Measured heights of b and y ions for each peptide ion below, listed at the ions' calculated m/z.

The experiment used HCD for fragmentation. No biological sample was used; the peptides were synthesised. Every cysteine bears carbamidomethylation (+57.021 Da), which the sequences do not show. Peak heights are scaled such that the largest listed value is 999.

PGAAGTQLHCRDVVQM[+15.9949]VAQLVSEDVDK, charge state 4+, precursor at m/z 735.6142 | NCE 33
147.113 = 999 (y1) | 692.310 = 759 (y6) | 791.378 = 641 (y7) | 530.932 = 610 (b15+++) | 904.462 = 574 (y8)
731.865 = 550 (b14++) | 795.894 = 515 (b15++) | 869.412 = 491 (b16++) | 155.081 = 477 (b2) | 226.119 = 468 (b3)
632.796 = 456 (b12++) | 579.943 = 455 (b16+++) | 682.330 = 437 (b13++) | 262.140 = 379 (y2) | 838.432 = 355 (y15++)
476.235 = 330 (y4) | 1103.558 = 326 (y10) | 601.817 = 299 (y11++) | 1032.521 = 273 (y9) | 361.208 = 248 (y3)
605.278 = 247 (y5) | 1018.494 = 215 (b19++) | 696.367 = 213 (b8) | 488.246 = 192 (b14+++) | 833.426 = 179 (b9)
297.156 = 146 (b4) | 973.996 = 132 (y17++) | 954.464 = 131 (b18++) | 583.283 = 114 (b7) | 575.283 = 95 (b11++)
1124.570 = 94 (b21++) | 612.966 = 88 (b17+++) | 786.391 = 87 (y20+++)

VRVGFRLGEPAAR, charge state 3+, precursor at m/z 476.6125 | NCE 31
414.246 = 999 (y4) | 586.830 = 950 (y11++) | 507.796 = 833 (b9++) | 175.119 = 565 (y1) | 591.841 = 519 (b11++)
627.359 = 414 (b12++) | 537.296 = 334 (y10++) | 358.222 = 334 (b6++) | 600.310 = 268 (y6) | 207.627 = 200 (y4++)
713.394 = 167 (y7) | 256.177 = 122 (b2) | 543.289 = 64 (y5) | 559.335 = 59 (b5) | 435.251 = 58 (y8++)
556.322 = 52 (b10++) | 317.193 = 51 (y3) | 246.156 = 41 (y2) | 443.275 = 38 (b8++) | 412.267 = 34 (b4)
414.764 = 26 (b7++) | 355.245 = 20 (b3) | 357.201 = 18 (y7++)

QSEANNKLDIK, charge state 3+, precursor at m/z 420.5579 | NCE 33
147.113 = 999 (y1) | 260.197 = 825 (y2) | 488.308 = 313 (y4) | 375.224 = 243 (y3) | 458.267 = 195 (y8++)
616.403 = 133 (y5) | 422.748 = 113 (y7++) | 730.446 = 79 (y6) | 365.727 = 75 (y6++) | 566.304 = 69 (y10++)
522.788 = 47 (y9++) | 216.098 = 37 (b2) | 308.705 = 37 (y5++) | 644.263 = 35 (b6) | 915.526 = 26 (y8)
844.489 = 26 (y7)

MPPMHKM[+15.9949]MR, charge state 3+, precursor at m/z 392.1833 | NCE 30
473.725 = 999 (y7++) | 522.251 = 624 (y8++) | 175.119 = 610 (y1) | 359.678 = 323 (y5++) | 425.198 = 265 (y6++)
718.349 = 222 (y5) | 581.290 = 87 (y4) | 849.389 = 84 (y6) | 229.101 = 50 (b2)

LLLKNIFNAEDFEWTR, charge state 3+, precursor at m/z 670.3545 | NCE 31
853.384 = 999 (y6) | 738.357 = 592 (y5) | 982.427 = 589 (y7) | 462.246 = 494 (y3) | 227.175 = 490 (b2)
695.481 = 441 (b6) | 591.289 = 432 (y4) | 1053.464 = 274 (y8) | 1167.506 = 268 (y9) | 175.119 = 251 (y1)
842.550 = 227 (b7) | 276.167 = 172 (y2) | 891.944 = 139 (y14++) | 835.402 = 128 (y13++) | 582.397 = 126 (b5)
956.593 = 99 (b8) | 478.800 = 98 (b8++) | 1314.575 = 94 (y10) | 514.319 = 60 (b9++)

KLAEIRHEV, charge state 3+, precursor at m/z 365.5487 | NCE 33
853.453 = 999 (y7) | 782.416 = 818 (y6) | 653.373 = 612 (y5) | 427.230 = 295 (y7++) | 540.289 = 272 (y4)
118.086 = 252 (y1) | 384.188 = 213 (y3) | 327.190 = 169 (y5++) | 483.772 = 160 (y8++) | 356.229 = 89 (b6++)
391.711 = 84 (y6++) | 442.266 = 65 (b4) | 424.759 = 59 (b7++) | 711.451 = 59 (b6) | 247.129 = 34 (y2)
242.186 = 31 (b2)

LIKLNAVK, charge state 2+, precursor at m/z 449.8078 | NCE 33
672.440 = 999 (y6) | 544.345 = 472 (y5) | 147.113 = 231 (y1) | 785.524 = 205 (y7) | 431.261 = 187 (y4)
336.724 = 144 (y6++) | 393.266 = 105 (y7++) | 653.434 = 97 (b6) | 227.175 = 82 (b2) | 246.181 = 61 (y2)
317.218 = 53 (y3) | 468.354 = 25 (b4) | 355.270 = 19 (b3) | 582.397 = 19 (b5) | 752.503 = 15 (b7)